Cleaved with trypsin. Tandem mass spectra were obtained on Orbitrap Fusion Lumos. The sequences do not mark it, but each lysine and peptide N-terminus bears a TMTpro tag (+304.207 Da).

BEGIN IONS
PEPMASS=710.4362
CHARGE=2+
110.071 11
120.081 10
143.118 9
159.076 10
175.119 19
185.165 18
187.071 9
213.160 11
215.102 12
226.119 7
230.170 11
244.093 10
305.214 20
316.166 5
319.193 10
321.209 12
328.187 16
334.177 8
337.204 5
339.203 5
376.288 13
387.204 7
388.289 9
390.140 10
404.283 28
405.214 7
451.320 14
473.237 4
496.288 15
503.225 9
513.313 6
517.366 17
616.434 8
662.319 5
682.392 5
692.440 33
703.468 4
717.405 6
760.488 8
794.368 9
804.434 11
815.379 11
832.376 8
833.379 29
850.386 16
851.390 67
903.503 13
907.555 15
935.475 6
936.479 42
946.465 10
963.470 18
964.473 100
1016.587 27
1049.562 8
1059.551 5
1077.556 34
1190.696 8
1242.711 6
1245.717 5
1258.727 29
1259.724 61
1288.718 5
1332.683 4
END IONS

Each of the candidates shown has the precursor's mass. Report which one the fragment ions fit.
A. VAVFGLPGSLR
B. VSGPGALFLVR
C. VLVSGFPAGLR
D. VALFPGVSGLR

C: VLVSGFPAGLR.

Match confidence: 99%
Peak identities:
m/z 120.081: immonium F
m/z 175.119: y1
m/z 226.119: int. PAG
m/z 305.214: intact tag
m/z 316.166: int. FPA
m/z 339.203: int. PAGL
m/z 376.288: a1
m/z 404.283: b1
m/z 496.288: y5-NH3
m/z 513.313: y5
m/z 517.366: b2
m/z 616.434: b3
m/z 703.468: b4
m/z 717.405: y7
m/z 760.488: b5
m/z 804.434: y8
m/z 903.503: y9
m/z 907.555: b6
m/z 1016.587: y10